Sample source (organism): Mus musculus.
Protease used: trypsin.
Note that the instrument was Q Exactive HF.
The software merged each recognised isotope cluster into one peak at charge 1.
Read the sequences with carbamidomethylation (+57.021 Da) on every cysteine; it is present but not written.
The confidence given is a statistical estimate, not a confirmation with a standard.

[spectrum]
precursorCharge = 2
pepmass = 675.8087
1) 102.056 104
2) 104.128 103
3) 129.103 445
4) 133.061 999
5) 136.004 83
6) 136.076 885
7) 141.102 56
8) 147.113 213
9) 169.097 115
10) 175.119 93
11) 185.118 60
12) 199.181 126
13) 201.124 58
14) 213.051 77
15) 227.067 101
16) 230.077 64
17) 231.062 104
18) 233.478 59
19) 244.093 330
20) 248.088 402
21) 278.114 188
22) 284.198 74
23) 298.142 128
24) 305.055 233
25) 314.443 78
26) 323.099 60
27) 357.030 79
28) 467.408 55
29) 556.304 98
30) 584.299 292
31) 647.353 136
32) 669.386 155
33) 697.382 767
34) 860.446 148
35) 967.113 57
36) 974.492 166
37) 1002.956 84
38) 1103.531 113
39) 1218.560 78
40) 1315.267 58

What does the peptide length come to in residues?
11 residues long.

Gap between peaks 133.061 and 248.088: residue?
The gap equals 115.027 and corresponds to aspartate (D), which has a residue mass of 115.027.

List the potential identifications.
{"RGPCIIYNEDN": 0.99}

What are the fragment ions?
* 133.061 = y1
* 136.076 = immonium Y
* 697.382 = b6
* 248.088 = y2
* 244.093 = internal NE
* 584.299 = b5
* 278.114 = internal YN
* 974.492 = b8
* 669.386 = a6
* 860.446 = b7
* 1103.531 = b9
* 231.062 = y2-NH3
* 102.056 = immonium E
* 556.304 = a5
* 1218.560 = b10
* 230.077 = y2-H2O